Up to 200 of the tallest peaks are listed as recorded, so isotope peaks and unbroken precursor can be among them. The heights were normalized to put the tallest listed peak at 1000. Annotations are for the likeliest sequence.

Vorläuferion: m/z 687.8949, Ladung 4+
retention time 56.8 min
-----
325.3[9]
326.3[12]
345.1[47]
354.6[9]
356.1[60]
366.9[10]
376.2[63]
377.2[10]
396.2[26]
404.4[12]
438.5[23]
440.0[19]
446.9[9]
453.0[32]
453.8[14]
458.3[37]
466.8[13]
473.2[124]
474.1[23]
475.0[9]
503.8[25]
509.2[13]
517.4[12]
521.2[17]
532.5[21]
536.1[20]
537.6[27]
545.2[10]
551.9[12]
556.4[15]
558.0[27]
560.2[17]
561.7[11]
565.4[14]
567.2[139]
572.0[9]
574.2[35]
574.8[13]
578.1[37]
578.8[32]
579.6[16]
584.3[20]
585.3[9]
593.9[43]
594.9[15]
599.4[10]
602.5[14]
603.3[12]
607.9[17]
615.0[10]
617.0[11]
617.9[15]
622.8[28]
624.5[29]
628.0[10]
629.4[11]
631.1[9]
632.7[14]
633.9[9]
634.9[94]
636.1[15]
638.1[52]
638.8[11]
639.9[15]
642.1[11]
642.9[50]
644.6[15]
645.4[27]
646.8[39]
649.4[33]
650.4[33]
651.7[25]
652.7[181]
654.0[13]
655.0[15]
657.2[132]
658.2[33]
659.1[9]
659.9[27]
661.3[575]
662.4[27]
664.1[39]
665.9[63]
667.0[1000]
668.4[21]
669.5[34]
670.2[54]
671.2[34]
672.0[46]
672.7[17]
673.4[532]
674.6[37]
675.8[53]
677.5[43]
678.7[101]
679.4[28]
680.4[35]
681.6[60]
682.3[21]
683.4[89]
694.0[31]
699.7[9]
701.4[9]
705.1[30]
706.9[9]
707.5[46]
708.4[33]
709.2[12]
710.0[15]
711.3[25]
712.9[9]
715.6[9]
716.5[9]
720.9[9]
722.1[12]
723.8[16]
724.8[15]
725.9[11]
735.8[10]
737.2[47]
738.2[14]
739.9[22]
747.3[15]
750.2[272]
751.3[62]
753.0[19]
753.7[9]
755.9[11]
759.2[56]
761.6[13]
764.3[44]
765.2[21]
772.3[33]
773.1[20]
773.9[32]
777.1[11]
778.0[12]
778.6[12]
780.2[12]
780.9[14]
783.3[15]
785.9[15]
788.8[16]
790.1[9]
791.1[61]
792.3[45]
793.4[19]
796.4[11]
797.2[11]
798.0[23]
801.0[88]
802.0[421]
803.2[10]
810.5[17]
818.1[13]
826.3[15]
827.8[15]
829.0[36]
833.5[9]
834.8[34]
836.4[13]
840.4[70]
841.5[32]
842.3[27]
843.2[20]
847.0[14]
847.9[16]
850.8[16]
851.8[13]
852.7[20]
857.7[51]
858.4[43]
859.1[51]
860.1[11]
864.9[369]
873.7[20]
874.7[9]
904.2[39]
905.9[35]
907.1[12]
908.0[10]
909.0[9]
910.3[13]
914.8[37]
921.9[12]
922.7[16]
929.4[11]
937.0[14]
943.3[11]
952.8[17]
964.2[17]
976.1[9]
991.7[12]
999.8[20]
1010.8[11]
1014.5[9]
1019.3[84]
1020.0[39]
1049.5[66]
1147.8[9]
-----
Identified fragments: {"345.1": "b1", "376.2": "y1", "377.2": "y1+i", "458.3": "b2", "473.2": "y2", "474.1": "y2+i", "567.2": "b14^3", "667.0": "b11^2", "711.3": "b4", "750.2": "y5", "751.3": "y5+i", "1019.3": "y18^2 or b18-H2O^2", "1049.5": "y8"}
Match: (+229.16)-DIPRPILLGAGPNRPSDGGYPK(+229.16)
Probability correct: 99%
PTMs: a TMT 6/10/11-plex tag on the N-terminus and a TMT 6/10/11-plex tag on K22
Elemental formula: C118[13C]8H204N32[15N]2O34
Precursor error: +0.6 ppm
Bond coverage: 8 of 21
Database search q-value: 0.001
Taxon: Mus musculus
Neutral mass: 2747.550 Da
Order not shown by the fragments: P3-R4, P5-G11, P12-R14, P15-D17, G18-Y20

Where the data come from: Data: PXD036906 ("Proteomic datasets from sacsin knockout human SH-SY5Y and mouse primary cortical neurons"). Sample species: Mus musculus. enzyme=trypsin. Fragmentation type: CID. Fragment tolerance: 0.5 m/z.